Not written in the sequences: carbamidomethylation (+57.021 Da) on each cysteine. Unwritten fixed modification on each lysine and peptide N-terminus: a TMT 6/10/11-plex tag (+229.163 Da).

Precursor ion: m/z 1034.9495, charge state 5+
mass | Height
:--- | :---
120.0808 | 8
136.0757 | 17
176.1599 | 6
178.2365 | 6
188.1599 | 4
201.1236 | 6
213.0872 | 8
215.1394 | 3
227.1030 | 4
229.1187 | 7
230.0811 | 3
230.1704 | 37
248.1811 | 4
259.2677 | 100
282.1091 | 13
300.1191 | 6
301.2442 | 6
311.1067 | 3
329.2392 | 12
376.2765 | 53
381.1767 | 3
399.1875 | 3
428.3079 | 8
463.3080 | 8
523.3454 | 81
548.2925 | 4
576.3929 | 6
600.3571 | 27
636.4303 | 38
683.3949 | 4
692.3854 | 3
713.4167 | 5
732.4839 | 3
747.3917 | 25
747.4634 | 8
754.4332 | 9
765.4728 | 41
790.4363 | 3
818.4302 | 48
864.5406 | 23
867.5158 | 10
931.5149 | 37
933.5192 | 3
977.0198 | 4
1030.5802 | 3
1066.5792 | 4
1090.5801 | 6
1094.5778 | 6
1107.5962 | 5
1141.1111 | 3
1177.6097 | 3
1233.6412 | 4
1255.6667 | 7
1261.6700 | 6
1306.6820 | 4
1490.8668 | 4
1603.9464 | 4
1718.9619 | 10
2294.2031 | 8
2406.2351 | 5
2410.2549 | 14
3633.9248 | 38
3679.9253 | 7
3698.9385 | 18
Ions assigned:
| m/z | ion |
|---|---|
| 376.28 | y1 +K |
| 523.35 | y2 +F |
| 636.43 | y3 +L |
| 765.47 | y4 +E |
| 864.54 | y5 +V |
| 329.24 | b1 +V |
| 428.31 | b2 +V |
| 600.36 | b4 +GD |
| 747.39 | b5 +M(+15.99) |
| 818.43 | b6 +A |
| 931.51 | b7 +L |
| 1094.58 | b8 +Y |
| 747.46 | y4-H2O |
| 683.39 | b5-CH4SO |
| 754.43 | b6-CH4SO |
| 867.52 | b7-CH4SO |
| 1030.58 | b8-CH4SO |
| 1177.61 | b9-CH4SO |
| 301.24 | a1 |
| 790.44 | a6 |
| 1066.58 | a8 |
| 201.12 | internal SL |
| 213.09 | internal PD |
| 215.14 | internal LT |
| 229.12 | internal LD |
| 282.11 | internal PDS-H2O |
| 300.12 | internal PDS |
| 311.11 | internal YM(+15.99) |
| 399.19 | internal PDSV |
| 120.08 | imm(F) |
| 136.08 | imm(Y) |
| 230.17 | whole tag |
Possible identities:
1. VVGDM(+15.99)ALYM(+15.99)VQNNLTEKDVYEKGESLDFPDSVVELFK (90%)
Chemical formula: C221[13C]16H373N47[15N]4O72S2
Theoretical neutral mass: 5169.6953 Da
Precursor error: +3.1 ppm
Matched intensity: 64%
Source protein: Pyruvate carboxylase (pyc, Q9KWU4)
Location: 881-917
Taxon: Bacillus subtilis

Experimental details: Taxon: Bacillus subtilis PY79. Cleavage enzyme: trypsin. Measured on Orbitrap Fusion.